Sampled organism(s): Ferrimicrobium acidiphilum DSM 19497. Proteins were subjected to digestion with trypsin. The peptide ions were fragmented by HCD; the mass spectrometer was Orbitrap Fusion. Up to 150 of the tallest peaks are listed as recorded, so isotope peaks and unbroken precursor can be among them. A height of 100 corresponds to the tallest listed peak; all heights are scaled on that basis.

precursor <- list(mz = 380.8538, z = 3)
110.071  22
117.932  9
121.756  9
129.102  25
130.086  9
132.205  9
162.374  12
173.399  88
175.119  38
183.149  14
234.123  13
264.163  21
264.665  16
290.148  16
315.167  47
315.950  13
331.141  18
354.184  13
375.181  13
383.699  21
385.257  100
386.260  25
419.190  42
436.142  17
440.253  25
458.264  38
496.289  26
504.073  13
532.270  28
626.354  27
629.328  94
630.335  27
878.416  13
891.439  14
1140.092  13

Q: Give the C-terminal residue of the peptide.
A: Arginine, i.e. R.

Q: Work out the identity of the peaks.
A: [(629.328, "y5"), (315.167, "y5^2"), (419.190, "y3"), (175.119, "y1"), (532.270, "y4"), (630.335, "y5 isotope"), (110.071, "imm H"), (383.699, "y6^2"), (290.148, "y2"), (375.181, "p-NH3^3")]

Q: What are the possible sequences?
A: M(+15.99)NLHPLEDR
ID confidence: 99%
Not ruled out: none

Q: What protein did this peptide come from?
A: Co-chaperonin GroES (groS1, A0A0D8FX15), residues 1 to 9.